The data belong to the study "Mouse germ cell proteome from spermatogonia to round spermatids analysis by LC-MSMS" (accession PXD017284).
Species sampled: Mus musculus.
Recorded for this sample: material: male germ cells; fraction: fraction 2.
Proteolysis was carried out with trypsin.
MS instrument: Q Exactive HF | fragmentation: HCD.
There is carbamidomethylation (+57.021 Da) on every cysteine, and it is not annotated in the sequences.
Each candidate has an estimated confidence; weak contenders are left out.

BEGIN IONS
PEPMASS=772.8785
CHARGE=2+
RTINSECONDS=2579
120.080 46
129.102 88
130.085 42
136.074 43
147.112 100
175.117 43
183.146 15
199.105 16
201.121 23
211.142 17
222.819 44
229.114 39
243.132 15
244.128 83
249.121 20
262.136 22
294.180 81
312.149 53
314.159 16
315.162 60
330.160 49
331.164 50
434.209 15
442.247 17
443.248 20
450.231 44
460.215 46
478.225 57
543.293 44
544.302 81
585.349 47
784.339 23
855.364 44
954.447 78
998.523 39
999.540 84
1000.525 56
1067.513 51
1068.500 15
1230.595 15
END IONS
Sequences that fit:
1. SGVAYIVAPSGSTADK + a sodium ion in place of a proton (+21.982 Da) (site open), probability 40%
Precursor neutral mass: 1543.742 Da
Peak labels: 129.10 is y1-H2O, 130.09 is y1-NH3, 136.07 is imm(Y), 147.11 is y1, 244.13 is b3, 315.16 is b4, 450.23 is a5, 460.22 is b5-H2O, 478.23 is b5, 784.34 is y8, 855.36 is y9, 954.45 is y10, 1067.51 is y11, 1230.60 is y12